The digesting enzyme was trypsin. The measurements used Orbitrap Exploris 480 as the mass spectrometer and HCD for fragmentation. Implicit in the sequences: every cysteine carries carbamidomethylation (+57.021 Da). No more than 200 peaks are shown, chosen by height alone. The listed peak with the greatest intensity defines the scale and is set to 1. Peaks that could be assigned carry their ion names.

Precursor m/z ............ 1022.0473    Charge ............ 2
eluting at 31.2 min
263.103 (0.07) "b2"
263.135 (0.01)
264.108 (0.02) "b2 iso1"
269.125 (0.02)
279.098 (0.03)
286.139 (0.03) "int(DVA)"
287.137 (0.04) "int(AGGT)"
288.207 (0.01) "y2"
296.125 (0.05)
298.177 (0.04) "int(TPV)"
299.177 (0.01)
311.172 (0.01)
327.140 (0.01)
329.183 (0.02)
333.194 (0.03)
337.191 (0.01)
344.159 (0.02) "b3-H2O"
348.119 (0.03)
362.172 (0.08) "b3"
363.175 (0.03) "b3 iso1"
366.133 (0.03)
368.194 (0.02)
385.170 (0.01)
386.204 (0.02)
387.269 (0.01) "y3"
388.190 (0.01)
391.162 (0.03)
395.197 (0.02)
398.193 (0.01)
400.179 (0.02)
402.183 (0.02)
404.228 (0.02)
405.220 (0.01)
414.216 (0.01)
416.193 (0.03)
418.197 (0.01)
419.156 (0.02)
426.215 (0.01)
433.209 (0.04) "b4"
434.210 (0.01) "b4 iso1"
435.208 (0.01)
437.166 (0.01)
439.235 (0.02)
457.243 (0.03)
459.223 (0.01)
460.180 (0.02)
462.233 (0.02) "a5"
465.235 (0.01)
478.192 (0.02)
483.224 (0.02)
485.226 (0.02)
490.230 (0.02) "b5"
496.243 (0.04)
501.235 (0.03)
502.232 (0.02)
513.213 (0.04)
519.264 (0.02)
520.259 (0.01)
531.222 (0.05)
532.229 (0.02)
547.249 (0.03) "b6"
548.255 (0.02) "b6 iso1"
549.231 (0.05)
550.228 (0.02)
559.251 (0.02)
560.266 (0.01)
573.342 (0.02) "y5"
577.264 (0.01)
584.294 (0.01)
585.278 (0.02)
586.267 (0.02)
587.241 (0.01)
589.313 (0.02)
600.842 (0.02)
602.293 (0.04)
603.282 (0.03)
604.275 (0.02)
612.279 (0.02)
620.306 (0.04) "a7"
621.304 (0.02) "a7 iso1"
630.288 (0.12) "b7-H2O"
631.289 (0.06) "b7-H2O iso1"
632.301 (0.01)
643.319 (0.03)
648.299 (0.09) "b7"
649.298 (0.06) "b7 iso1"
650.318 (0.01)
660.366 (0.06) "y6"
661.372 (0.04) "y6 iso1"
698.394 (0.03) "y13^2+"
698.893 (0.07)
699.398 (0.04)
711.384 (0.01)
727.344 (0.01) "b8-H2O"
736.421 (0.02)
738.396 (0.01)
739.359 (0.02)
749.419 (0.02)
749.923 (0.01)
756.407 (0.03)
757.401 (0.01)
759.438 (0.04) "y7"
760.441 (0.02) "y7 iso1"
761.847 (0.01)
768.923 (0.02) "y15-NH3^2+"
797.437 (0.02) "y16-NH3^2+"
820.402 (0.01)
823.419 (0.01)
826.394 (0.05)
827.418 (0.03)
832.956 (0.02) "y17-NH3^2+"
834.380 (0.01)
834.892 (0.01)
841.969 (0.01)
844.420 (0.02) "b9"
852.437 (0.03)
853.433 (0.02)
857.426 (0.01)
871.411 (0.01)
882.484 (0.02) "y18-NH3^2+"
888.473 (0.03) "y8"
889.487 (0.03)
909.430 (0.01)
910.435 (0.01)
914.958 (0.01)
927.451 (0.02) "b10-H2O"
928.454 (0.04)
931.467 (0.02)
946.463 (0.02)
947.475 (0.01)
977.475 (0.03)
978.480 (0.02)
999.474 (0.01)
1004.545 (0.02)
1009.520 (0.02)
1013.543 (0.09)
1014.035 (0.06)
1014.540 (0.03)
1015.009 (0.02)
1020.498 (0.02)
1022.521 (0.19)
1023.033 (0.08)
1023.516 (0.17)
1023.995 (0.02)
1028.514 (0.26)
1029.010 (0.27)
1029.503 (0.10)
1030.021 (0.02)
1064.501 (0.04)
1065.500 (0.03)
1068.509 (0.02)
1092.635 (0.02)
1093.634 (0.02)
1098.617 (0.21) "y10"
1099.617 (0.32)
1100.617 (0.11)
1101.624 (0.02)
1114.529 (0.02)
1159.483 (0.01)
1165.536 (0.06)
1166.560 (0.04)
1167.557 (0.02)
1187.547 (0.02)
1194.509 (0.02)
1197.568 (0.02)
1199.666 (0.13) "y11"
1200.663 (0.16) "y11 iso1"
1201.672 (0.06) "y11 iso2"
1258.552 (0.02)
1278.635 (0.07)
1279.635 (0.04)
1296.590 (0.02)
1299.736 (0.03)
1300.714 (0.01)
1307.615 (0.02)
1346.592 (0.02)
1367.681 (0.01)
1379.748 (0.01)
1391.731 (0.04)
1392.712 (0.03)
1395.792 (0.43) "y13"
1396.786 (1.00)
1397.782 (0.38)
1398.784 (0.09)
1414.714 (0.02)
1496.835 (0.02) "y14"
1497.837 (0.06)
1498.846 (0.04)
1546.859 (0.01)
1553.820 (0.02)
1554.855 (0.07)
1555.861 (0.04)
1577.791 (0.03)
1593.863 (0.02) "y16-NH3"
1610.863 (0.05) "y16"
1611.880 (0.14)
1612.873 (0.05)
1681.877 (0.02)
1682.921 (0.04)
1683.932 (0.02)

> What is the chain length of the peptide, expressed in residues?
Its length is 20 residues.

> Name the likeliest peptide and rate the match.
1) FDVAGGTPVTPIEVSGEVLR, probability 0.90